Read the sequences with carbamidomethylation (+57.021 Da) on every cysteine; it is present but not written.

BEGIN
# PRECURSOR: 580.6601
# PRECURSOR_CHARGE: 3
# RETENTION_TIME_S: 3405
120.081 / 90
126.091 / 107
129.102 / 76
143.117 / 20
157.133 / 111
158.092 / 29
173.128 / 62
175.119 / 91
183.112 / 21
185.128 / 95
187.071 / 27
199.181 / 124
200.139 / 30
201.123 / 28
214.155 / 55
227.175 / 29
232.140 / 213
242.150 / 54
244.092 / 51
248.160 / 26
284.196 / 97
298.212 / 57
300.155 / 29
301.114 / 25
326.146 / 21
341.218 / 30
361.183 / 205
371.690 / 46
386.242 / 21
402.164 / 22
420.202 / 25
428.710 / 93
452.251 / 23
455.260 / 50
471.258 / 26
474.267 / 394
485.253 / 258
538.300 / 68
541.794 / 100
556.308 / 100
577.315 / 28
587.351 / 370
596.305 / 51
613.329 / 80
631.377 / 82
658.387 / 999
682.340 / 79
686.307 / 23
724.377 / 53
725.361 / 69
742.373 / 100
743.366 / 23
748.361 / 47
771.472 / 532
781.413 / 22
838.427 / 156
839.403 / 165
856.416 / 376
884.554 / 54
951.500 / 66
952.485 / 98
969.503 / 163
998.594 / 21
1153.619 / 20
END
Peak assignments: 658.387 -> y6, 771.472 -> y7, 474.267 -> y4, 856.416 -> b8, 587.351 -> y5, 485.253 -> b9++, 232.140 -> y2, 361.183 -> y3, 969.503 -> b9, 199.181 -> int(LL-CO), 157.133 -> int(LA-CO), 556.308 -> b5, 541.794 -> b10++, 742.373 -> b7, 284.196 -> b2, 185.128 -> int(LA), 428.710 -> b8++, 175.119 -> y1, 613.329 -> b6, 538.300 -> b5-H2O, 298.212 -> int(LLA), 884.554 -> y8, 596.305 -> b6-NH3, 244.092 -> int(EN), 455.260 -> b4, 371.690 -> b7++, 341.218 -> b3, 158.092 -> y1-NH3, 227.175 -> int(LL), 300.155 -> int(LEG), 577.315 -> b11++, 187.071 -> int(GE), 301.114 -> int(GEN), 420.202 -> b8-NH3++, 402.164 -> int(NTGE), 386.242 -> y7++, 998.594 -> y9, 1153.619 -> b11
First choice: (+42.01)-LKGNTGENLLALLEGR
How sure: 0.75
Also possible: something else [0.25]
Measured neutral mass: 1738.958 Da

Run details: The proteins were cleaved with trypsin. Fragmentation by HCD.